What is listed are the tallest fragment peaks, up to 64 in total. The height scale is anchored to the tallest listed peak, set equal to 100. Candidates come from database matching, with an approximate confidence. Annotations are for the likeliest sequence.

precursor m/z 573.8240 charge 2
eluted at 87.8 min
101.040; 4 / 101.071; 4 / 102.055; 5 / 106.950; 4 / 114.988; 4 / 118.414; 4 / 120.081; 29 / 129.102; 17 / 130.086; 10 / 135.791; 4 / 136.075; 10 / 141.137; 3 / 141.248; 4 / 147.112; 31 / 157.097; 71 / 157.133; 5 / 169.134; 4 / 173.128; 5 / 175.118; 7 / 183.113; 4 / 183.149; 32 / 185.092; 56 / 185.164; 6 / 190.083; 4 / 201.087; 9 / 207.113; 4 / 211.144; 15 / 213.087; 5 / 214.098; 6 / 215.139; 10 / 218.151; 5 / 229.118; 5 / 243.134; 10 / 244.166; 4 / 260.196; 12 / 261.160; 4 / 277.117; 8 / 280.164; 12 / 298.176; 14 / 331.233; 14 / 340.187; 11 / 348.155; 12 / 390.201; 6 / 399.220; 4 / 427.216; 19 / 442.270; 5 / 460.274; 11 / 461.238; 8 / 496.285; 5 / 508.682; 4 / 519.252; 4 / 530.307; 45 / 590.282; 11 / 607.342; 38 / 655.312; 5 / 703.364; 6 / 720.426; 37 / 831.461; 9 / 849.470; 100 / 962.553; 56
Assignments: 849.470: y7+; 157.097: a2+; 962.553: y8+; 185.092: b2+; 530.307: y9++; 607.342: y5+; 720.426: y6+; 183.149: internal PI-CO; 147.112: y1+; 120.081: immonium F; 427.216: b4+; 129.102: y1-H2O+; 211.144: internal PI; 331.233: y3+; 298.176: b3+; 280.164: b3-H2O+; 260.196: y2+; 348.155: internal FEA; 460.274: y4+; 340.187: internal PIE; 215.139: internal IE-CO; 243.134: internal IE; 130.086: y1-NH3+; 201.087: internal EA; 831.461: y7-H2O+; 277.117: internal FE; 461.238: internal IFEA; 390.201: internal EIF; 102.055: immonium E; 261.160: internal IF; 399.220: a4+
Putative peptide: SPIEIFEALK, 99%
Error: +0.2 ppm
Cleavages seen: 9 of 9
Organism: Marchantia polymorpha
Precursor neutral mass: 1145.633 Da
Order not fixed by the main ion series: none

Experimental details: The sample under study is from Marchantia polymorpha. Peptides were generated by digestion with trypsin. Tandem mass spectra were obtained on Q Exactive Plus by means of HCD fragmentation.